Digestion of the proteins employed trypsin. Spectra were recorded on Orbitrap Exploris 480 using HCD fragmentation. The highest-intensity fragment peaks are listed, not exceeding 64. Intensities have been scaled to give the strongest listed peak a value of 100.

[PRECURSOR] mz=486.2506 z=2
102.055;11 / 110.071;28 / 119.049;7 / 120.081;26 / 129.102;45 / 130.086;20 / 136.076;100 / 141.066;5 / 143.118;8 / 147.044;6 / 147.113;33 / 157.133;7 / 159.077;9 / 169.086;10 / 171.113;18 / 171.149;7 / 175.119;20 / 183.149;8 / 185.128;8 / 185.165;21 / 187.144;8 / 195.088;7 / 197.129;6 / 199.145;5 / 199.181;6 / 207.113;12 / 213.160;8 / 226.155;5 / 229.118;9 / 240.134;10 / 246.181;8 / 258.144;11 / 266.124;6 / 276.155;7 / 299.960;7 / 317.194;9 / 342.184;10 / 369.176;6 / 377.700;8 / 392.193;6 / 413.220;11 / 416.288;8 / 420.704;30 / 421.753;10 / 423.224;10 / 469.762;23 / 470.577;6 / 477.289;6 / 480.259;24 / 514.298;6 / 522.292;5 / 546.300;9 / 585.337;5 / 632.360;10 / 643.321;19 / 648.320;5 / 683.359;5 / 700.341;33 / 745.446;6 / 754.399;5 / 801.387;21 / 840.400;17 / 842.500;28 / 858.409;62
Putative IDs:
1. IGTGYYAAR, 0.99
Modified residues: none | Chemical formula: C44H66N12O13 | Theoretical neutral mass: 970.4872 Da | Mass error: -0.6 ppm | Share of listed intensity explained: 42% | Neutral mass: 970.487 Da | Residues whose order the peaks leave open: none
Explained peaks: 136.076 (immonium Y); 858.409 (y8); 700.341 (y6); 420.704 (y8-H2O 2+); 480.259 (y4); 801.387 (y7); 175.119 (y1); 643.321 (y5); 171.113 (b2); 840.400 (y8-H2O); 159.077 (internal-GT); 317.194 (y3); 143.118 (a2); 392.193 (y7-H2O 2+); 141.066 (internal-GT-H2O)
Probably co-isolated: KPITDLGVK, charge 2, m/z 485.80; its peaks: 147.113 (y1); 226.155 (b2); 246.181 (y2); 416.288 (y4); 632.360 (y6); 745.446 (y7); 842.500 (y8)